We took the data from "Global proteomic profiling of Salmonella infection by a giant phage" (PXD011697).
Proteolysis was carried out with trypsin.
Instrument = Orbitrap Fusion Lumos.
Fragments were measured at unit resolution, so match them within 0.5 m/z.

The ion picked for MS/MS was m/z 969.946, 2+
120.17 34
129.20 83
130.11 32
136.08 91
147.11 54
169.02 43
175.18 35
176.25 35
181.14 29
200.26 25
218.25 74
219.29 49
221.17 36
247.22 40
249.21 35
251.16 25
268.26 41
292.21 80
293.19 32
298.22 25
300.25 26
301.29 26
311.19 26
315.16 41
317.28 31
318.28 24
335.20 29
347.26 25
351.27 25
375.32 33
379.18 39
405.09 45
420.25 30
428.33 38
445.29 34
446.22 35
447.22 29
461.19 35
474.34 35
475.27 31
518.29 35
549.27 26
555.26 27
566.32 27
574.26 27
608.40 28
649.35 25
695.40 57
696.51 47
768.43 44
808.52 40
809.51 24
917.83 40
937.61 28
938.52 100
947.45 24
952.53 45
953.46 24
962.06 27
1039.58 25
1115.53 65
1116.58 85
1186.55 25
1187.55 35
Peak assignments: {"147.11": "y1+", "218.25": "y2+", "317.28": "y3+", "445.29": "y4+", "608.40": "y5+", "695.40": "y6+", "808.52": "y7+", "937.61": "y8+", "249.21": "b2+", "420.25": "b4+", "129.20": "y1-H2O+", "200.26": "y2-H2O+", "300.25": "y3-NH3+", "566.32": "b5-NH3+", "221.17": "a2+", "555.26": "a5+", "136.08": "imm(Y)", "809.51": "y7+ iso1"}
Top candidate: FTGNYGNM(+15.99)TEISYQVAK
Match probability: 99%
Modifications: oxidation on M8; Theoretical neutral mass: 1937.8829 Da; Neutral mass: 1937.877 Da